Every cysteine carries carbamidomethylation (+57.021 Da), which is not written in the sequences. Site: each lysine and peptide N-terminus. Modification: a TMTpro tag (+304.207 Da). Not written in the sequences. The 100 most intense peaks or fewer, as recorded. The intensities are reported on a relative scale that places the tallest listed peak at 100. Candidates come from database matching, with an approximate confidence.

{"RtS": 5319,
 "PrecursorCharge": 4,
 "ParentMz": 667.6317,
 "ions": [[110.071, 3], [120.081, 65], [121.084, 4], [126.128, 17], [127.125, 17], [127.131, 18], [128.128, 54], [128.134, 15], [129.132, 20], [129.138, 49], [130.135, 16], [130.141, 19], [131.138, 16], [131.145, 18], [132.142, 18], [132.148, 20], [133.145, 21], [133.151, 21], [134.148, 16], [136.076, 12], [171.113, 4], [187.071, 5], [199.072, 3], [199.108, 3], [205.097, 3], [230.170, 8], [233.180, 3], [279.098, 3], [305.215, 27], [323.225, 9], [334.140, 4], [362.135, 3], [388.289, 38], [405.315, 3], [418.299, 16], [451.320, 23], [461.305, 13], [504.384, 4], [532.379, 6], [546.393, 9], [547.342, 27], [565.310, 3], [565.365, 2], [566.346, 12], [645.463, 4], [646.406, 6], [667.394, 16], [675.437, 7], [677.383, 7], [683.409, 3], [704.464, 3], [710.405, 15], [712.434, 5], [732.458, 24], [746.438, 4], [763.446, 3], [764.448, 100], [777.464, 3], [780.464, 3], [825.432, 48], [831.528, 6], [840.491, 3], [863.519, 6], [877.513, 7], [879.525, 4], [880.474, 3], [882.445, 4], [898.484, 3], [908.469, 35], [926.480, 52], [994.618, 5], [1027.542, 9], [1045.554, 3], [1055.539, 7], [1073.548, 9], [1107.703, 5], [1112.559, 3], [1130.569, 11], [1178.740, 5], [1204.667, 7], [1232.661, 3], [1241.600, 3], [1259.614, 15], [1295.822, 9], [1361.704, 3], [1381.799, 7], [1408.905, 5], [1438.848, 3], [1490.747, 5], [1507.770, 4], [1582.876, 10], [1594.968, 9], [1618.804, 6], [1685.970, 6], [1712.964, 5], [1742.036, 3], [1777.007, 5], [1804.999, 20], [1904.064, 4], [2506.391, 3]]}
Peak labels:
- y1 +K, 451.320
- y2 +D, 566.346
- y4 +PT, 764.448
- y5 +V, 863.519
- y6 +K, 1295.822
- y7 +L, 1408.905
- y9 +GE, 1594.968
- y10 +F, 1742.036
- b1 +I, 418.299
- b2 +E, 547.342
- b3 +Y, 710.405
- b4 +D, 825.432
- b5 +T, 926.480
- b6 +F, 1073.548
- b7 +G, 1130.569
- b8 +E, 1259.614
- b10 +LK, 1804.999
- b11 +V, 1904.064
- y4-18, 746.438
- b5-18, 908.469
- b6-18, 1055.539
- b7-18, 1112.559
- b8-18, 1241.600
- a5, 898.484
- a6, 1045.554
- a10, 1777.007
- internal-PT-28, 171.113
- internal-GE, 187.071
- internal-PT, 199.108
- internal-FG, 205.097
- internal-YD, 279.098
- internal-FGE, 334.140
- internal-KV-28, 504.384
- internal-KV, 532.379
- internal-LK, 546.393
- internal-LKV, 645.463
- internal-ELK, 675.437
- internal-GELK, 732.458
- immonium F, 120.081
- immonium Y, 136.076
- tag ion, 305.215
- reporter ion, 126.128
- reporter ion, 127.125
- reporter ion, 127.131
- reporter ion, 128.128
- reporter ion, 128.134
- reporter ion, 129.132
- reporter ion, 129.138
- reporter ion, 130.135
- reporter ion, 130.141
- reporter ion, 131.138
- reporter ion, 131.145
- reporter ion, 132.142
- reporter ion, 132.148
- reporter ion, 133.145
- reporter ion, 133.151
- reporter ion, 134.148
- immonium F M+1, 121.084
Likeliest peptide: IEYDTFGELKVPTDK, 99%
Modified residues: only the fixed ones
Molecular formula: C104[13C]21H198N20[15N]6O36
Calculated monoisotopic mass: 2666.4989 Da
Precursor mass error: -0.4 ppm
Matched intensity: 80%
Cleavages seen: 13 of 14
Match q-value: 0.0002
Protein match: Fumarate hydratase, mitochondrial (Fh, P14408)
Position in protein: 49-63
Measured neutral mass: 2666.498 Da
Order not shown by the fragments: P12-T13

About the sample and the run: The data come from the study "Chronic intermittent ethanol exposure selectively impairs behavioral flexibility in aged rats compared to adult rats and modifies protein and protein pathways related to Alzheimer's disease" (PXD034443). Source species: Rattus norvegicus. Recorded for this sample: material: hippocampus; time: young adult (8 weeks old at start); tmt mix: ethanol gavage and water gavage rats; fraction: 3. The protease used was trypsin. Tandem mass spectra were obtained on Q Exactive HF.